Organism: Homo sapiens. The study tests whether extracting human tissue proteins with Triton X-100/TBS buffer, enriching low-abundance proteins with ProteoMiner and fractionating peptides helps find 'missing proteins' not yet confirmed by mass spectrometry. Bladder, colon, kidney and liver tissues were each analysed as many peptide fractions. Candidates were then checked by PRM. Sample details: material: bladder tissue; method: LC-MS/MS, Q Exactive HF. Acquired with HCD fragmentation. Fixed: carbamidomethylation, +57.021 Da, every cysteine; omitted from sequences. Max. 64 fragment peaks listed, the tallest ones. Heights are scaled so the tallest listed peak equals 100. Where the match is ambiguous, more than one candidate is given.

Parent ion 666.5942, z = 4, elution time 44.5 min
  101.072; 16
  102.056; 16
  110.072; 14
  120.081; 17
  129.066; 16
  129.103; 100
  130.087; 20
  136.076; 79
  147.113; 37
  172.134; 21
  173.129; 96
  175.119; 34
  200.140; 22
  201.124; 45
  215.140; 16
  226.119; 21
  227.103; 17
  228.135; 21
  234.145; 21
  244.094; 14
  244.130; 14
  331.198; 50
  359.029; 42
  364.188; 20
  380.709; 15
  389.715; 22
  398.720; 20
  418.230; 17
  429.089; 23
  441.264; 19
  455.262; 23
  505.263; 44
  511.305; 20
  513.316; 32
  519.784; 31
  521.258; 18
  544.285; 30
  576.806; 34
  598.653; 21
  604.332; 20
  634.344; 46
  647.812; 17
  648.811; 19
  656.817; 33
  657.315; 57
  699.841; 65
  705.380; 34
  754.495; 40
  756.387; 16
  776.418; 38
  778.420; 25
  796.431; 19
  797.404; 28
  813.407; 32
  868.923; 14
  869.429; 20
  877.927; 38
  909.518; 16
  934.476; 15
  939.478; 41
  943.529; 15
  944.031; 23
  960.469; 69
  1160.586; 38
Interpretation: KRPEPSTLENITDDKYATVSSPSK
Confidence: secure
PTMs: none; Formula: C114H187N31O42; Monoisotopic mass: 2662.3450 Da; Precursor error: +1.0 ppm; Cleavages seen: 15 of 23; Taxon: Homo sapiens; Measured neutral mass: 2662.348 Da; Order taken from the database: K1-E4, P5-T7, T12-K15
Peaks accounted for:
  101.072; 16 ?
  102.056; 16 E immonium
  110.072; 14 ?
  120.081; 17 ?
  129.066; 16 ?
  129.103; 100 y1-H2O
  130.087; 20 y1-NH3
  136.076; 79 Y immonium
  147.113; 37 y1
  172.134; 21 ?
  173.129; 96 int(TV-CO)
  175.119; 34 ?
  200.140; 22 int(NI-CO)
  201.124; 45 int(TV)
  215.140; 16 int(TL)
  226.119; 21 ?
  227.103; 17 int(PE)
  228.135; 21 int(NI)
  234.145; 21 y2
  244.094; 14 int(EN)
  244.130; 14 y5-H2O^2+
  331.198; 50 y3
  359.029; 42 ?
  364.188; 20 ?
  380.709; 15 ?
  389.715; 22 b7-H2O^2+
  398.720; 20 b7^2+
  418.230; 17 y4
  429.089; 23 ?
  441.264; 19 ?
  455.262; 23 b8^2+
  505.263; 44 y5
  511.305; 20 b4
  513.316; 32 ?
  519.784; 31 b9^2+
  521.258; 18 ?
  544.285; 30 ?
  576.806; 34 b10^2+
  598.653; 21 ?
  604.332; 20 y6
  634.344; 46 ?
  647.812; 17 ?
  648.811; 19 ?
  656.817; 33 ?
  657.315; 57 ?
  699.841; 65 y13^2+
  705.380; 34 y7
  754.495; 40 ?
  756.387; 16 y14^2+
  776.418; 38 y8
  778.420; 25 b7-H2O
  796.431; 19 b7
  797.404; 28 ?
  813.407; 32 y15^2+
  868.923; 14 y16-H2O^2+
  869.429; 20 y16-H2O^2+ isotope
  877.927; 38 y16^2+
  909.518; 16 b8
  934.476; 15 y17^2+
  939.478; 41 y9
  943.529; 15 ?
  944.031; 23 ?
  960.469; 69 ?
  1160.586; 38 ?